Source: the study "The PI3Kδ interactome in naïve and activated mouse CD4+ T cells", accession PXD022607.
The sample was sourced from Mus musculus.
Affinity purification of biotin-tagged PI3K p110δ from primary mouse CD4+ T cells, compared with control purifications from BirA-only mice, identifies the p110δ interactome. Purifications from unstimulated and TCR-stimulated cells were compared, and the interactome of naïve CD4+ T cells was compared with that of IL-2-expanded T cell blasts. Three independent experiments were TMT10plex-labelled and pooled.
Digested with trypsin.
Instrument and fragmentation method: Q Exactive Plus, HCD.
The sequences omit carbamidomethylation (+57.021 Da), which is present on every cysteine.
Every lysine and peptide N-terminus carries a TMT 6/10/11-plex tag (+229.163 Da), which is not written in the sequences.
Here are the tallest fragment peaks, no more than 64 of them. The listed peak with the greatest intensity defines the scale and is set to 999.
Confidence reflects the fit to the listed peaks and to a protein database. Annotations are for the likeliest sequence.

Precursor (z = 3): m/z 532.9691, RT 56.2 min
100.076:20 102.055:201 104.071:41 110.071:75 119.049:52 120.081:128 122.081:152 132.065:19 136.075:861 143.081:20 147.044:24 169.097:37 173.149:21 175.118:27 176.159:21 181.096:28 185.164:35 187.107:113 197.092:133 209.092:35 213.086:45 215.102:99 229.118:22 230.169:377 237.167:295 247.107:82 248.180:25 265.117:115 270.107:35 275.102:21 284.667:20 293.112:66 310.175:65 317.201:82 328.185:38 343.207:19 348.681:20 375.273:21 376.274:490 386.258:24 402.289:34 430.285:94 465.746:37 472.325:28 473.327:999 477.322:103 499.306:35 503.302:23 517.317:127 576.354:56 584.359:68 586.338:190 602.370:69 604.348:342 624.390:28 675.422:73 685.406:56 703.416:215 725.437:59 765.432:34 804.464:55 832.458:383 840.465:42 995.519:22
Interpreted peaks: {"473.327": "y2", "136.075": "Y immonium", "376.274": "y1", "832.458": "b6", "230.169": "whole tag", "604.348": "b4", "237.167": "y2^2+", "703.416": "b5", "102.055": "E immonium", "586.338": "b4-H2O", "517.317": "b3", "265.117": "int EY-CO", "187.107": "int SV", "430.285": "b2", "317.201": "b1", "675.422": "a5", "602.370": "y3", "584.359": "y3-H2O", "293.112": "int EY", "576.354": "a4", "685.406": "b5-H2O", "804.464": "a6", "169.097": "int SV-H2O", "499.306": "b3-H2O", "402.289": "a2", "765.432": "y4", "229.118": "int VE", "995.519": "b7", "275.102": "int EY-H2O"}
ID: SLSSVEYEPK [0.90]
Formula: C66[13C]8H119N13[15N]2O23 | Calculated mass: 1595.8812 Da | Precursor mass error: +2.7 ppm | Explained intensity: 77% | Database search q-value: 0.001 | Source protein: Propionyl-CoA carboxylase alpha chain, mitochondrial (Pcca, Q91ZA3) | Precursor neutral mass: 1595.885 Da